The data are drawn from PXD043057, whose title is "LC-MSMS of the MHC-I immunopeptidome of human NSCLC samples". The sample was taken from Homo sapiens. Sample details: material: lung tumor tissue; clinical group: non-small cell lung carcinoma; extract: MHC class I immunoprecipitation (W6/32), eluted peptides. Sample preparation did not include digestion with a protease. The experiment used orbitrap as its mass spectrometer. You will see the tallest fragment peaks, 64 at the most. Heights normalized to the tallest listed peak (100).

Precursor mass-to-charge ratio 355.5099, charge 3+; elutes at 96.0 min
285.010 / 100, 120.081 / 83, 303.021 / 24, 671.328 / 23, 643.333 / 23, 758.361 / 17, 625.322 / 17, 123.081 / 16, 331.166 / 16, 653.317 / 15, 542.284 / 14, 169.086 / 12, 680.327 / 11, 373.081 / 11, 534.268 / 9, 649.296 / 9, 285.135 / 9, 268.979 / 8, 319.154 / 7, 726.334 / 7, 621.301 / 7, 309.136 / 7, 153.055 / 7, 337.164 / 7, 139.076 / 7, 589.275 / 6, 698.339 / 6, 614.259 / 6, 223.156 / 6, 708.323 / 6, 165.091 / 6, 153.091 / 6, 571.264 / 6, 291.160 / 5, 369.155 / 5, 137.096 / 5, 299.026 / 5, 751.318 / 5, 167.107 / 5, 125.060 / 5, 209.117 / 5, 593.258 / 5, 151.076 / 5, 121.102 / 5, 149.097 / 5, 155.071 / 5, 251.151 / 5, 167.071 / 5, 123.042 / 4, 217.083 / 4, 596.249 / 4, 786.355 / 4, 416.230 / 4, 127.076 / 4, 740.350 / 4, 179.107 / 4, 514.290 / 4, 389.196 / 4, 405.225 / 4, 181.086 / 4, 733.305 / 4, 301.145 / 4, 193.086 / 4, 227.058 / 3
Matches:
1. DERTFHIF (prob. 0.80)
2. something else (prob. 0.20)
Neutral mass: 1063.508 Da
Assigned peaks:
285.010 / 100 ?, 120.081 / 83 F immonium, 303.021 / 24 ?, 671.328 / 23 ?, 643.333 / 23 ?, 758.361 / 17 a(6), 625.322 / 17 ?, 123.081 / 16 ?, 331.166 / 16 ?, 653.317 / 15 ?, 542.284 / 14 ?, 169.086 / 12 ?, 680.327 / 11 ?, 373.081 / 11 ?, 534.268 / 9 ?, 649.296 / 9 b(5), 285.135 / 9 ?, 268.979 / 8 ?, 319.154 / 7 ?, 726.334 / 7 ?, 621.301 / 7 a(5), 309.136 / 7 ?, 153.055 / 7 ?, 337.164 / 7 ?, 139.076 / 7 ?, 589.275 / 6 ?, 698.339 / 6 ?, 614.259 / 6 ?, 223.156 / 6 ?, 708.323 / 6 ?, 165.091 / 6 ?, 153.091 / 6 ?, 571.264 / 6 ?, 291.160 / 5 ?, 369.155 / 5 ?, 137.096 / 5 ?, 299.026 / 5 ?, 751.318 / 5 ?, 167.107 / 5 ?, 125.060 / 5 ?, 209.117 / 5 ?, 593.258 / 5 ?, 151.076 / 5 ?, 121.102 / 5 ?, 149.097 / 5 ?, 155.071 / 5 ?, 251.151 / 5 ?, 167.071 / 5 ?, 123.042 / 4 ?, 217.083 / 4 a(2), 596.249 / 4 ?, 786.355 / 4 b(6), 416.230 / 4 y(3), 127.076 / 4 ?, 740.350 / 4 ?, 179.107 / 4 ?, 514.290 / 4 ?, 389.196 / 4 ?, 405.225 / 4 ?, 181.086 / 4 ?, 733.305 / 4 ?, 301.145 / 4 ?, 193.086 / 4 ?, 227.058 / 3 ?